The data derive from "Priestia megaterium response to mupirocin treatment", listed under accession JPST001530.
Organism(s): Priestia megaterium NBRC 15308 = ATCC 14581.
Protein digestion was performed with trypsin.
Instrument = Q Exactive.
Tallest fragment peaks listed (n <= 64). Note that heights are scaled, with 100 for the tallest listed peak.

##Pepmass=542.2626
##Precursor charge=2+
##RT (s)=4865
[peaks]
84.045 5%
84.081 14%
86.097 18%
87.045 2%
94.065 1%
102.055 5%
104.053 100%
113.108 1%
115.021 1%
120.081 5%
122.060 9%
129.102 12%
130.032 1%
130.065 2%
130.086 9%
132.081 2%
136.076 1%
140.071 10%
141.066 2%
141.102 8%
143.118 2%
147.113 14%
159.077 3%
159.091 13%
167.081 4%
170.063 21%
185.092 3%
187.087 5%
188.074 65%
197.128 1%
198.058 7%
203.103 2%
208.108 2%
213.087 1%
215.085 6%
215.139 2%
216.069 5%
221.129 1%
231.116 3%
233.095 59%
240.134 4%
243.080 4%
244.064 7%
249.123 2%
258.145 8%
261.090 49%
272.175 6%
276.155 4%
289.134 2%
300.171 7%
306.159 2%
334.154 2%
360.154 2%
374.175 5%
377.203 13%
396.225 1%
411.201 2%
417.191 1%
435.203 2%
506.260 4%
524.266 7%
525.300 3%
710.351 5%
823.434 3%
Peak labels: 104.05 (imm M), 233.10 (a2), 261.09 (b2), 86.10 (imm L/I), 147.11 (y1), 84.08 (imm K-NH3), 159.09 (imm W), 377.20 (y3), 129.10 (y1-H2O), 130.09 (y1-NH3), 258.15 (y2-H2O), 524.27 (y4), 300.17 (int(LW)), 272.18 (int(LW-CO)), 84.05 (imm E-H2O), 710.35 (y5), 120.08 (imm F), 374.18 (b3), 102.06 (imm E), 276.16 (y2), 243.08 (b2-H2O), 506.26 (y4-H2O), 823.43 (y6), 306.16 (int(WF-CO)), 334.15 (int(WF)), 435.20 (int(WFT)), 249.12 (int(FT)), 417.19 (int(WFT-H2O)), 221.13 (int(FT-CO))
Potential peptides:
  MELWFTEK - almost certain, 99%
Chemical formula: C51H74N10O14S; Calculated mass: 1082.5107 Da; Precursor error: -0.0 ppm; Cleavages seen: 6 of 7; Source protein: Polyamine aminopropyltransferase (speE, A0A0B6AWC9); Residues: 1-8; Precursor neutral mass: 1082.511 Da; Order not shown by the fragments: M1-E2